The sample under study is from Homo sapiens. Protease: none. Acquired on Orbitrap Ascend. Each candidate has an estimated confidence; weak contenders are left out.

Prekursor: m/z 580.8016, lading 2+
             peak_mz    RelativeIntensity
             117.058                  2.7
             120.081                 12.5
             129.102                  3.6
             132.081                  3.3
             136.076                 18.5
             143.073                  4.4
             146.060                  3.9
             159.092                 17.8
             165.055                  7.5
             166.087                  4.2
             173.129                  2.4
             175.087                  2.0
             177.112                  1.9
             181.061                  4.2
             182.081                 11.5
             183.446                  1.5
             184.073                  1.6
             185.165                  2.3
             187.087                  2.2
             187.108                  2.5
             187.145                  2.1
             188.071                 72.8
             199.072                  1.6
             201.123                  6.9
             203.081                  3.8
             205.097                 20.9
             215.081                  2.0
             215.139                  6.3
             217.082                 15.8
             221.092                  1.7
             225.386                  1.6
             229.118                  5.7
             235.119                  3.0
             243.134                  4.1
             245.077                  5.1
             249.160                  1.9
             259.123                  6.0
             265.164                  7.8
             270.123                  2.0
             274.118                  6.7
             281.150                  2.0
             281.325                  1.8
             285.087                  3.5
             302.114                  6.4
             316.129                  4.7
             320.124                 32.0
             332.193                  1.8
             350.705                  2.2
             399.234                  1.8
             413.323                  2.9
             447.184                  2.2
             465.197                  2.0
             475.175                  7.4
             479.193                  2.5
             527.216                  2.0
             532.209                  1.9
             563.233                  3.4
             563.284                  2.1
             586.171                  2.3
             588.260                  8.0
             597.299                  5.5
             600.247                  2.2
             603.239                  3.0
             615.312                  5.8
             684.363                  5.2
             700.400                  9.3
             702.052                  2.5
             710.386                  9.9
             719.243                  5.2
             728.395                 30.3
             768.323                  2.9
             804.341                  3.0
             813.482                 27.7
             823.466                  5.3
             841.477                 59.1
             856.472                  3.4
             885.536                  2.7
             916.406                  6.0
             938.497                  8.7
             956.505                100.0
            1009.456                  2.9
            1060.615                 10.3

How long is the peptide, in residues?
Number of residues: 9.

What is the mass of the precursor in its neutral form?
M = (m/z − 1.00728) × 2 = 1159.589 Da.

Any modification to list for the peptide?
No.

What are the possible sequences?
ELRDTILDW, very high

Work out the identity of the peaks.
956.51: b8
841.48: b7
320.12: y2
728.40: b6
813.48: a7
205.10: y1
159.09: imm(W)
217.08: int(DT)
710.39: b6-18
700.40: a6
938.50: b8-18
201.12: int(LD-28)
302.11: y2-18
215.14: a2
615.31: b5
229.12: int(LD)
597.30: b5-18
823.47: b7-18
243.13: b2
187.09: y1-18
399.23: b3
199.07: int(DT-18)

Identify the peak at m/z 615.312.
What appears at m/z 615.312 is b5, namely the first 5 residues (ELRDT), charge 1+.

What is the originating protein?
NAD-dependent protein deacylase sirtuin-6 (SIRT6, Q8N6T7), residues 180 to 188.